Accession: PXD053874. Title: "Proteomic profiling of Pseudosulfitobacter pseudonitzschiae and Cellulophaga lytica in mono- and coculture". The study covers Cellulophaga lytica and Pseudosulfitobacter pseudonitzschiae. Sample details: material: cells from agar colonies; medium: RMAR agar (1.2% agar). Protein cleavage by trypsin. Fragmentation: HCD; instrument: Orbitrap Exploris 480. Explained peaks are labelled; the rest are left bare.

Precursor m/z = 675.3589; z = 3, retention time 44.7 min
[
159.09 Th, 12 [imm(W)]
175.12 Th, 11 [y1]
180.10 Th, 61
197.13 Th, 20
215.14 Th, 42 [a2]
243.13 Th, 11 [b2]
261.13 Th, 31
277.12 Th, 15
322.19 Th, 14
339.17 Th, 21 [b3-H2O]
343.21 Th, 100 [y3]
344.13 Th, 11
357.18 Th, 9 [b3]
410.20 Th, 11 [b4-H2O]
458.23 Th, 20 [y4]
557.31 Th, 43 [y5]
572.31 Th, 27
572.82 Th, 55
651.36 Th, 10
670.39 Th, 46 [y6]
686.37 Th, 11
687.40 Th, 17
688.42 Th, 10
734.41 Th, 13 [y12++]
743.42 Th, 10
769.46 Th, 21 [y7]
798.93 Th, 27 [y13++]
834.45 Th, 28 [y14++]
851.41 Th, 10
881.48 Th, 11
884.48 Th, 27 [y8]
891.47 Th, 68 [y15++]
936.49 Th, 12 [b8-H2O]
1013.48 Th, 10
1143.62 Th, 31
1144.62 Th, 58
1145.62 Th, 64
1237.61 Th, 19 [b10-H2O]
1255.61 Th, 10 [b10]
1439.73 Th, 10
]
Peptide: ELNAEQRLWDVLVDPAR
Reliability: very high, 99%
Competing matches: none close
Formula: C89H142N26O28
Calculated monoisotopic mass: 2023.0487 Da
Mass error: +3.1 ppm
Share of listed intensity explained: 53%
Cleavages seen: 11 of 16
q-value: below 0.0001
Taxon: Cellulophaga lytica